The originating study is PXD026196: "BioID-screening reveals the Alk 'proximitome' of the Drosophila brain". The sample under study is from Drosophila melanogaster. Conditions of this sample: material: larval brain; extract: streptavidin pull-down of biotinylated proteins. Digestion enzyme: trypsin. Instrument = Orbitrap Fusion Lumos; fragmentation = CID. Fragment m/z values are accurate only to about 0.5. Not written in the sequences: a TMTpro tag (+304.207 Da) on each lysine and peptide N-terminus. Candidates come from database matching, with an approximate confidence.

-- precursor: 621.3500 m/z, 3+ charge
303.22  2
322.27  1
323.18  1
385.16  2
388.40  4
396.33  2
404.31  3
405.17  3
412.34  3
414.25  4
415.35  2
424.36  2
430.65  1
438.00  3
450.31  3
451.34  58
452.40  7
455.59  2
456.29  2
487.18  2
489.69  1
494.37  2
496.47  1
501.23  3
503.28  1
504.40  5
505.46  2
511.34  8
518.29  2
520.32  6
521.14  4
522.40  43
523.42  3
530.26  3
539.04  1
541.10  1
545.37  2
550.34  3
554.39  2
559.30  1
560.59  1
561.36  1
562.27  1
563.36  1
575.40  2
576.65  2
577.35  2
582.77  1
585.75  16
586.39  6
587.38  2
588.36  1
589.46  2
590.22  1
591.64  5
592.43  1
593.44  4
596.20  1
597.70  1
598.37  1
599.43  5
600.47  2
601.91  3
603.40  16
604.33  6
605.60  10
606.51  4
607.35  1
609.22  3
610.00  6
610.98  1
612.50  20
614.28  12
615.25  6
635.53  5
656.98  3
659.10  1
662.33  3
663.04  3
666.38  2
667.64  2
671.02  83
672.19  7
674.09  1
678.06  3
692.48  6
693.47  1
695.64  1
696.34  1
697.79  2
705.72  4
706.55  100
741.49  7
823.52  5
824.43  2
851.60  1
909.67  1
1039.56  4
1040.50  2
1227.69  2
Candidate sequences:
#1 VGTNFSEMGLAK (0.99)
PTMs: only the fixed ones
Chemical formula: C70[13C]14H138N16[15N]4O24S
Calculated mass: 1861.0265 Da
Mass error: +0.9 ppm
Explained intensity: 59%
Bonds covered: 5 of 11
Annotation:
  404.31 b1
  451.34 y1
  452.40 y1 13C
  504.40 y2-H2O
  505.46 y2-H2O 13C
  522.40 y2
  523.42 y2 13C
  585.75 b8++
  605.60 b9-H2O++
  614.28 b9++
  635.53 y3
  671.02 b10++
  692.48 y4
  693.47 y4 13C
  706.55 b11++
  1227.69 b9